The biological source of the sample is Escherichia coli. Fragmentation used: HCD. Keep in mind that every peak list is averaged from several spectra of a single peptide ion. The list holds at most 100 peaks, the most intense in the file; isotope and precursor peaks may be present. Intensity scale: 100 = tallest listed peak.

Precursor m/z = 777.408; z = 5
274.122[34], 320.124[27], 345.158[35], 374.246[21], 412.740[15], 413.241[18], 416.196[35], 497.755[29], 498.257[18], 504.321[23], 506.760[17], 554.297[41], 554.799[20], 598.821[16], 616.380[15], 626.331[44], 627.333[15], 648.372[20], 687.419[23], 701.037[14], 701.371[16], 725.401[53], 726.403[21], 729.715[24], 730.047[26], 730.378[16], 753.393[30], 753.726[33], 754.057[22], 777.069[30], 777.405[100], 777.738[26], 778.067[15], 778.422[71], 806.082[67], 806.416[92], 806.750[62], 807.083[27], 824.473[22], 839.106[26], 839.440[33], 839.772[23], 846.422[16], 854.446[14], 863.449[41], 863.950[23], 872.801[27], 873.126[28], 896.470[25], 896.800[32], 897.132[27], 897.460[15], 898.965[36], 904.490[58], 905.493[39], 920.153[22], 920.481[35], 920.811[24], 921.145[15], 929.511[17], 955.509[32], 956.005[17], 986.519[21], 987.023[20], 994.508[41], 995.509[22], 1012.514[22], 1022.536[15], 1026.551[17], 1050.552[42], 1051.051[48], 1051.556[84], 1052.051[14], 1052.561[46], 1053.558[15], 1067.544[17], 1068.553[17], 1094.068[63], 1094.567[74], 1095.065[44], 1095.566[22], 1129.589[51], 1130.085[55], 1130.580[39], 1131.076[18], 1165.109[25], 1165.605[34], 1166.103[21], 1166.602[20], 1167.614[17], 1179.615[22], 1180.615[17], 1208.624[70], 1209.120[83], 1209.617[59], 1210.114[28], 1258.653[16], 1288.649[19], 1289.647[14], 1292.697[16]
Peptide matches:
1) LC[Carbamidomethyl]AAPLVEGTLAATVSAASGADIDKVIFDAMHALEAKR	very high, 99%
PTMs: carbamidomethylation on C2; Chemical formula: C169H280N46O54S2; Calculated monoisotopic mass: 3882.0019 Da; Cleavages seen: 23 of 37; Protein: PEP-dependent dihydroxyacetone kinase, phosphoryl donor subunit DhaM (dhaM, P37349); Location: 95-132
Labelled peaks: 274.122 b2, 345.158 b3, 374.246 y3, 412.740 y7 2+, 416.196 b4, 616.380 y5, 626.331 b6, 627.333 b6 M+1, 687.419 y6, 725.401 b7, 726.403 b7 M+1, 729.715 y20 3+, 730.047 y20 3+ M+1, 730.378 y20 3+ M+2, 753.393 y21 3+, 753.726 y21 3+ M+1, 754.057 y21 3+ M+2, 777.405 precursor 5+, 806.082 y23 3+, 806.416 y23 3+ M+1, 806.750 y23 3+ M+2, 807.083 y23 3+ M+3, 824.473 y7, 839.106 y24 3+, 839.440 y24 3+ M+1, 839.772 y24 3+ M+2, 854.446 b8, 863.449 y15-H2O 2+, 863.950 y15-H2O 2+ M+1, 896.470 y26 3+, 896.800 y26 3+ M+1, 897.132 y26 3+ M+2, 897.460 y26 3+ M+3, 920.153 y27 3+, 920.481 y27 3+ M+1, 920.811 y27 3+ M+2, 921.145 y27 3+ M+3, 955.509 y8, 986.519 y17 2+, 987.023 y17 2+ M+1, 994.508 b10-H2O, 995.509 b10-H2O M+1, 1012.514 b10, 1026.551 y9, 1050.552 y19 2+, 1051.051 y19 2+ M+1, 1051.556 y19 2+ M+2, 1052.051 y19 2+ M+3, 1094.068 y20 2+, 1094.567 y20 2+ M+1, 1095.065 y20 2+ M+2, 1095.566 y20 2+ M+3, 1129.589 y21 2+, 1130.085 y21 2+ M+1, 1130.580 y21 2+ M+2, 1131.076 y21 2+ M+3, 1165.109 y22 2+, 1165.605 y22 2+ M+1, 1166.103 y22 2+ M+2, 1166.602 y22 2+ M+3, 1208.624 y23 2+, 1209.120 y23 2+ M+1, 1209.617 y23 2+ M+2, 1210.114 y23 2+ M+3, 1288.649 y11, 1289.647 y11 M+1